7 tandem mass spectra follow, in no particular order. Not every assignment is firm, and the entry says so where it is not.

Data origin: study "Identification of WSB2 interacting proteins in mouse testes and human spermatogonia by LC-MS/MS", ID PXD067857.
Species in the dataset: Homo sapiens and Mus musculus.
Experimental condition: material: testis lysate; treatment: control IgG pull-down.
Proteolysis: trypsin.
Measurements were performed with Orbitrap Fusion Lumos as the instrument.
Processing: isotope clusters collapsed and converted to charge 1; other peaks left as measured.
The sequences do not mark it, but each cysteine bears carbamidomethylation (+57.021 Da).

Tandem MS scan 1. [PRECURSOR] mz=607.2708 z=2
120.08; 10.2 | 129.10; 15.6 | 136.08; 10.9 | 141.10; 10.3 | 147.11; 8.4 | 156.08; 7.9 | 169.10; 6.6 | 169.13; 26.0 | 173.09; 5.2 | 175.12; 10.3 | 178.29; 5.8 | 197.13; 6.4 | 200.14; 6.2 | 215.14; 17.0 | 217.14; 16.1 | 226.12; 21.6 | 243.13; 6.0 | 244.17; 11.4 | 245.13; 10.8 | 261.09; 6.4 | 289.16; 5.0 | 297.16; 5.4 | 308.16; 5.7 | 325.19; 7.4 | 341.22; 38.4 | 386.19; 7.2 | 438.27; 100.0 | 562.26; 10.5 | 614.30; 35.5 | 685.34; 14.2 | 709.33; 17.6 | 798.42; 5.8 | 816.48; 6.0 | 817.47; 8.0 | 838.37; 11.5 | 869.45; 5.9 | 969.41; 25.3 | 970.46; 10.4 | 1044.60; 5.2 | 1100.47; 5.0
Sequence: LMMEFSGENR - almost certain
Molecular formula: C50H80N14O17S2
Monoisotopic mass: 1212.5267 Da
Mass error: +0.3 ppm
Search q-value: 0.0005
Explained peaks: y1 at 175.12 | y2 at 289.16 | y5 at 562.26 | y6 at 709.33 | y7 at 838.37 | y8 at 969.41 | b2 at 245.13 | a2 at 217.14 | Imm-F at 120.08

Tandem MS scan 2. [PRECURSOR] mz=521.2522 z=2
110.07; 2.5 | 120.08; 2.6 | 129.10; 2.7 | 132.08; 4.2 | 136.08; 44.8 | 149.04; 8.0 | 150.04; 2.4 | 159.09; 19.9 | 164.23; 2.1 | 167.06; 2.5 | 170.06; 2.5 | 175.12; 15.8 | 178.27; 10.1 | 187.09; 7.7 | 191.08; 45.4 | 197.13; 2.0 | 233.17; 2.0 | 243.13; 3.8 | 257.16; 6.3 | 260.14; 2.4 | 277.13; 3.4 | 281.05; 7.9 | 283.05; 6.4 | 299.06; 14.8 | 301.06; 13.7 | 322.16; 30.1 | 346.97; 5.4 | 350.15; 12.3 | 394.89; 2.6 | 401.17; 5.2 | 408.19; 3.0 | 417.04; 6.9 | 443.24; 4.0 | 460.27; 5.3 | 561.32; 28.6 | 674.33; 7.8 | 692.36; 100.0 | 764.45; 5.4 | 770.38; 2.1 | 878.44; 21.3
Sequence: YWMTWVR - highly likely
Molecular formula: C51H68N12O10S
Monoisotopic mass: 1040.4902 Da
Mass error: -0.3 ppm
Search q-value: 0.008
Explained peaks: y1 at 175.12 | y3 at 460.27 | y4 at 561.32 | y5 at 692.36 | y6 at 878.44 | b2 at 350.15 | y2-NH3 at 257.16 | y3-NH3 at 443.24 | a2 at 322.16 | Imm-Y at 136.08 | Imm-W at 159.09

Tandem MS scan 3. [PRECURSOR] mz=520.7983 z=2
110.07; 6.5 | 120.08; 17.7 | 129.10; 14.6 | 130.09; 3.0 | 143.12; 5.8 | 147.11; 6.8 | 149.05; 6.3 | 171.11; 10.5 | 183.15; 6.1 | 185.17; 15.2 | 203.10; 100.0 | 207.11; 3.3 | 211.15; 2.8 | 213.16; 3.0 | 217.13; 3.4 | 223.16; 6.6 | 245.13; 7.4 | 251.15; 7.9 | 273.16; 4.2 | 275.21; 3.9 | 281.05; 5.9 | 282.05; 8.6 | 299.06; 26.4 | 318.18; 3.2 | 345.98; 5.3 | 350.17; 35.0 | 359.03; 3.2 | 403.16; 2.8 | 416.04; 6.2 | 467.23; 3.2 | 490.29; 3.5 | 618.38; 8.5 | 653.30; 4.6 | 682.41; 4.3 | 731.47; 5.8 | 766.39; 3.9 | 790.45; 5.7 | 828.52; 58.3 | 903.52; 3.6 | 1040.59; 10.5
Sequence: HLTDWIKK - highly likely
Molecular formula: C49H77N13O12
Monoisotopic mass: 1039.5815 Da
Mass error: +0.6 ppm
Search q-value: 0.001
Explained peaks: y1 at 147.11 | y2 at 275.21 | y6 at 790.45 | y7 at 903.52 | b2 at 251.15 | b4 at 467.23 | b5 at 653.30 | b6 at 766.39 | y1-H2O at 129.10 | y1-NH3 at 130.09 | a2 at 223.16 | precursor at 1040.59 | Imm-H at 110.07

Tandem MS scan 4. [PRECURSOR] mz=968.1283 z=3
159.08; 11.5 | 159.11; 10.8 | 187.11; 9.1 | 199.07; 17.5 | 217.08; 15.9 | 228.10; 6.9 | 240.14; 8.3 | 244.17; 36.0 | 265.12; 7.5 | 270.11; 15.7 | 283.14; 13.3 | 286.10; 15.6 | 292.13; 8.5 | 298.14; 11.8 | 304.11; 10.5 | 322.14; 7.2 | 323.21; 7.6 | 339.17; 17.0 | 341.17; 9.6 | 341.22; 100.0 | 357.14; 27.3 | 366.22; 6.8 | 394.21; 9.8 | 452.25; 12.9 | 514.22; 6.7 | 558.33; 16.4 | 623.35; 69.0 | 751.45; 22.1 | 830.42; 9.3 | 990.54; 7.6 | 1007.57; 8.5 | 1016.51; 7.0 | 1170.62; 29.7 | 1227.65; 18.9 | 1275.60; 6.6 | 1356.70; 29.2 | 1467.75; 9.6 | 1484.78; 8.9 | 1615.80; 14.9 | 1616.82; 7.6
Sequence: ASESVEYYGTSLMQWYQQKPGQPPK - highly likely
Molecular formula: C131H192N32O41S
Monoisotopic mass: 2901.3643 Da
Mass error: -0.4 ppm
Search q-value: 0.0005
Explained peaks: y2 at 244.17 | y3 at 341.22 | y6 at 623.35 | y7 at 751.45 | y9 at 1007.57 | y10 at 1170.62 | y11 at 1356.70 | y12 at 1484.78 | y13 at 1615.80 | b2 at 159.08 | y3-H2O at 323.21 | y4-NH3 at 452.25 | y9-NH3 at 990.54 | y12-NH3 at 1467.75 | b3-H2O at 270.11 | b4-H2O at 357.14 | internal SV-CO at 159.11 | internal SV at 187.11 | internal SE-H2O at 199.07 | internal SE at 217.08 | internal PGQ at 283.14 | internal SES-H2O at 286.10 | internal YQ at 292.13 | internal SES at 304.11 | internal YGT at 322.14

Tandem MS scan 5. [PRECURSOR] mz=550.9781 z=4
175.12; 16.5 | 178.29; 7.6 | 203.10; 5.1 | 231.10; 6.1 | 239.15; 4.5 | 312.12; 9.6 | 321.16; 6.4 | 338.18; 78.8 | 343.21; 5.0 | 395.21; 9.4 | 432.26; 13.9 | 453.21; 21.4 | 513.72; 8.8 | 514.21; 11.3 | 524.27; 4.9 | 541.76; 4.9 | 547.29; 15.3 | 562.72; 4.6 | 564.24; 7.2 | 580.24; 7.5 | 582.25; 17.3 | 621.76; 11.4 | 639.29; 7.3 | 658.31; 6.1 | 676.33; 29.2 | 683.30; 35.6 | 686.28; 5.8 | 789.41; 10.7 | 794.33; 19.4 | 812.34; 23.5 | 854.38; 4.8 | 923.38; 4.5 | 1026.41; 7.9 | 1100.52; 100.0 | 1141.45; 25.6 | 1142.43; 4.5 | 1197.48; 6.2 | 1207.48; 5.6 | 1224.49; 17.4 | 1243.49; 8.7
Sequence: QKFHDSEGDDTEETEDYR - highly likely
Molecular formula: C90H129N25O40
Monoisotopic mass: 2199.8829 Da
Mass error: +0.2 ppm
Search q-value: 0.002
Explained peaks: y1 at 175.12 | y2 at 338.18 | y3 at 453.21 | y4 at 582.25 | y5 at 683.30 | y6 at 812.34 | b10^2 at 580.24 | y2-NH3 at 321.16 | y4-H2O at 564.24 | y6-H2O at 794.33 | y7-H2O at 923.38 | b2-H2O at 239.15 | b4-NH3 at 524.27 | b5-NH3 at 639.29 | b7-H2O at 854.38 | b9-H2O^2 at 513.72 | b9-NH3^2 at 514.21 | b10-H2O at 1141.45 | b11-NH3 at 1243.49 | b11-H2O^2 at 621.76 | b12-H2O^2 at 686.28 | internal TE-CO at 203.10 | internal TE at 231.10

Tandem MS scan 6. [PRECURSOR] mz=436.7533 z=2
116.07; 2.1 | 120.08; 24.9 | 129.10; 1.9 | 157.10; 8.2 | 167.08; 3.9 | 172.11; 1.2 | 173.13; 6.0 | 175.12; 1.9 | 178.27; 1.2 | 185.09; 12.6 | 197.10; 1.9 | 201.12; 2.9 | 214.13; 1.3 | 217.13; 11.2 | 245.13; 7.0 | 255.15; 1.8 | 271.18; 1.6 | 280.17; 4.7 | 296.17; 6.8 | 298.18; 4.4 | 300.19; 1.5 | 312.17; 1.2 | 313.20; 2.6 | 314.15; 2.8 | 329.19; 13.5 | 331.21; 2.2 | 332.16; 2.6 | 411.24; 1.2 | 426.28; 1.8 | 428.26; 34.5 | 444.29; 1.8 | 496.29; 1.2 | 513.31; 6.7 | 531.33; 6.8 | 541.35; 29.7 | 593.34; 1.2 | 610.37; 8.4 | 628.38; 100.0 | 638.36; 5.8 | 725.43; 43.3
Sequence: FPLDPKR - about even
Explained peaks: y1 at 175.12 | y5 at 628.38 | y6 at 725.43 | b2 at 245.13 | y5-H2O at 610.37 | a2 at 217.13 | Imm-F at 120.08

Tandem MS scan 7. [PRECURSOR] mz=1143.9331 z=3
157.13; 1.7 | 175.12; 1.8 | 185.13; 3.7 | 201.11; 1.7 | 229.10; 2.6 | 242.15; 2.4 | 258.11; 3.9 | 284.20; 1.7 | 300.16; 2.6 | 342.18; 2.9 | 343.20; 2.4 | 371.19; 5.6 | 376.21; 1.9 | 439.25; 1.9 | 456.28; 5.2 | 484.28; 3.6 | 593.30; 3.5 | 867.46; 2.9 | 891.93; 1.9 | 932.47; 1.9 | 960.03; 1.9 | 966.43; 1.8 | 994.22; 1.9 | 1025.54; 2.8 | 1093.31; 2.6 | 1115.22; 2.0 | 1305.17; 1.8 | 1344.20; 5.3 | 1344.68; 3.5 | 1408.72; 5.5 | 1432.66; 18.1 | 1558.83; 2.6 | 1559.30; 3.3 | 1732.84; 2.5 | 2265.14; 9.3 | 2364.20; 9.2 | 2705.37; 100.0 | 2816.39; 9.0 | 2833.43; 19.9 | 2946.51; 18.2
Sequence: IAEGLLQPMIVSAMLENESIQGLSGVRPTGYR - highly likely
Molecular formula: C149H249N41O47S2
Monoisotopic mass: 3428.7796 Da
Mass error: -0.6 ppm
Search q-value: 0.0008
Explained peaks: y1 at 175.12 | y5 at 593.30 | y16^2 at 867.46 | y21 at 2265.14 | y22 at 2364.20 | y25 at 2705.37 | y26 at 2833.43 | y27 at 2946.51 | y29^2 at 1558.83 | b2 at 185.13 | b4 at 371.19 | b5 at 484.28 | y25-H2O^2 at 1344.20 | y25-NH3^2 at 1344.68 | y26-NH3 at 2816.39 | y26-NH3^2 at 1408.72 | a2 at 157.13 | a4 at 343.20 | a5 at 456.28 | internal PM-CO at 201.11 | internal PM at 229.10 | internal LQ at 242.15 | internal AEG at 258.11 | internal GLL at 284.20 | internal EGL at 300.16 | internal PMI at 342.18